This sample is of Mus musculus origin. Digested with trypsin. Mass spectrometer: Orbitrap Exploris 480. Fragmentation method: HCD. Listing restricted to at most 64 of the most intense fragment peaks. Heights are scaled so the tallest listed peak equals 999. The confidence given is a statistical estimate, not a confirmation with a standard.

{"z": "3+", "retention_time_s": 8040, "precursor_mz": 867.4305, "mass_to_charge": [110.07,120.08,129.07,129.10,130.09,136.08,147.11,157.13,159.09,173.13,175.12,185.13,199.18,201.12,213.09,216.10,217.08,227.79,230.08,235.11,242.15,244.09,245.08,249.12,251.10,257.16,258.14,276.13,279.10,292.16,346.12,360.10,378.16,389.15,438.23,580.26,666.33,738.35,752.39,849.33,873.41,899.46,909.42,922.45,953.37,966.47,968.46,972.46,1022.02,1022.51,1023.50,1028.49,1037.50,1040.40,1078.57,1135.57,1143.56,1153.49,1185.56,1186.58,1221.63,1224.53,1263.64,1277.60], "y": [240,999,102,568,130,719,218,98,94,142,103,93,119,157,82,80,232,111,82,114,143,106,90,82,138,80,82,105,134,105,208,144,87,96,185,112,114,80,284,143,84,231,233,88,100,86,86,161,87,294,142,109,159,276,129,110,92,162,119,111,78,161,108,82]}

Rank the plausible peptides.
GHATWLNELLQIALSEEDC[Carbamidomethyl]C[Carbamidomethyl]LK [90%]

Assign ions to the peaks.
{"147.11": "y1", "580.26": "y4", "953.37": "y7", "1040.40": "y8", "1153.49": "y9", "1224.53": "y10", "666.33": "b6", "909.42": "b8", "1022.51": "b9", "1135.57": "b10", "1263.64": "b11", "129.10": "y1-18", "130.09": "y1-17", "346.12": "internal SEE", "110.07": "imm H", "159.09": "imm W"}

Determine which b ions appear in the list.
b6, b8, b9, b10 and b11.

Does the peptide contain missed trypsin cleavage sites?
No missed sites.

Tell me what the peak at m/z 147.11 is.
m/z 147.11 represents y1, namely the last residue (K), charge 1+.